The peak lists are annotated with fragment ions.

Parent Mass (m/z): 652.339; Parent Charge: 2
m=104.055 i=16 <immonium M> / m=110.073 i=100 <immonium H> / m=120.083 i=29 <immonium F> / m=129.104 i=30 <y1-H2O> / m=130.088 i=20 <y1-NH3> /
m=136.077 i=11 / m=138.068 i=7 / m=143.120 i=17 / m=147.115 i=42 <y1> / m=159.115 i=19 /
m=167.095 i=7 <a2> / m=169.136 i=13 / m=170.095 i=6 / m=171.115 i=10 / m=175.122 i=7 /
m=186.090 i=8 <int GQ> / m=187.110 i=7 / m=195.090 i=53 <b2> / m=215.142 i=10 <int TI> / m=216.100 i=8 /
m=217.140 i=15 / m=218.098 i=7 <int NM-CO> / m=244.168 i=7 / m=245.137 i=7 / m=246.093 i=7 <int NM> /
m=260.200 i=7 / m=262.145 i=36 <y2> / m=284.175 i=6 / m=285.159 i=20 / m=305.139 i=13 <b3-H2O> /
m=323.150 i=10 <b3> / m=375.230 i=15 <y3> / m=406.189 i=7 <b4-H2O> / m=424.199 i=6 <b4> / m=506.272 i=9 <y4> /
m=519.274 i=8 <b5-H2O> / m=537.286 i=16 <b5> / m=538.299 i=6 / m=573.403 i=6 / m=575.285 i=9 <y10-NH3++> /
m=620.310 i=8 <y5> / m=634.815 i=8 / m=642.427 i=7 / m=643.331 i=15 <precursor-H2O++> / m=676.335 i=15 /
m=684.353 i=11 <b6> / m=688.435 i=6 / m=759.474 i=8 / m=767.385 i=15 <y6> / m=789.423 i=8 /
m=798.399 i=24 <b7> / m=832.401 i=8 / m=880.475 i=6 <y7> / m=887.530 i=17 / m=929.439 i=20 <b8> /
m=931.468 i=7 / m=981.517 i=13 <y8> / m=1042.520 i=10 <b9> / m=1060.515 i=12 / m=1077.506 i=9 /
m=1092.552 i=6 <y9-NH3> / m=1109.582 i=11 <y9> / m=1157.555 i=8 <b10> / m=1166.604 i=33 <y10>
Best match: HGQTIFNMLDK
Chance of being right: 0.90
Alternative assignments: nothing close
Molecular formula: C57H90N16O17S | Calculated monoisotopic mass: 1302.6391 Da | Bond coverage: 10 of 10 | Neutral mass: 1302.663 Da | Stretches of unproven order: none

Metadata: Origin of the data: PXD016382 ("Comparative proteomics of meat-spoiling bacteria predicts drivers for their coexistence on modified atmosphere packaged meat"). The digesting enzyme was trypsin. The instrument was Q Exactive HF-X, and the fragmentation method was HCD.